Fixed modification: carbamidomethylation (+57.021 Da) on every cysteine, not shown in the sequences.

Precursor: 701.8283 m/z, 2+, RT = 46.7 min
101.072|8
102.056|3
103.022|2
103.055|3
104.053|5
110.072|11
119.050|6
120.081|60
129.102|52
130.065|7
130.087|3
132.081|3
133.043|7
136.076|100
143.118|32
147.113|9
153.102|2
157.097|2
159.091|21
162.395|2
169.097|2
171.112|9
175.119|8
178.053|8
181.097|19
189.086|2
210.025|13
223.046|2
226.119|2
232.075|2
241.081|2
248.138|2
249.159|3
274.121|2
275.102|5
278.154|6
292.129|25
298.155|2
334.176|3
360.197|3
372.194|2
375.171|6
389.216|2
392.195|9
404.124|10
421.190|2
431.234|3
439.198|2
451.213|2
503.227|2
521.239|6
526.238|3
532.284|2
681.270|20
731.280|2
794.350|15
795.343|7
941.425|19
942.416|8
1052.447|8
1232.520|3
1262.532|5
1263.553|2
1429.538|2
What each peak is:
Imm-Q	101.072
Imm-E	102.056
Imm-M	104.053
Imm-F	120.081
y(1)-H2O	129.102
y(1)-NH3	130.087
Imm-C(cam)	133.043
Imm-Y	136.076
a(2)	143.118
y(1)	147.113
b(2)-H2O	153.102
b(2)	171.112
int. LC	274.121
y(2)	278.154
int. YQ	292.129
b(3)	334.176
y(3)-NH3	375.171
int. QFL	389.216
y(3)	392.195
int. CEN	404.124
int. FLC	421.190
int. YQF	439.198
y(4)-H2O	503.227
y(4)	521.239
y(8)-H2O^2	526.238
y(5)	681.270
y(6)	794.350
y(7)	941.425
y(8)-NH3	1052.447
Candidate: GIYQFLCENMK
Chance of being right: 0.99
Modified residues: only the fixed ones
Molecular formula: C62H95N15O18S2
Matched intensity: 72%
Bond coverage: 9 of 10
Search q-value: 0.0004
Observed mass: 1401.642 Da
Residues whose order the peaks leave open: G1-I2

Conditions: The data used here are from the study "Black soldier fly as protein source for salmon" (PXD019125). Species of origin: Salmo salar. Conditions of this sample: material: skin mucus; time: 7 weeks of feeding. Protease for the digest: trypsin. Fragmentation was carried out by HCD, with Q Exactive as the instrument.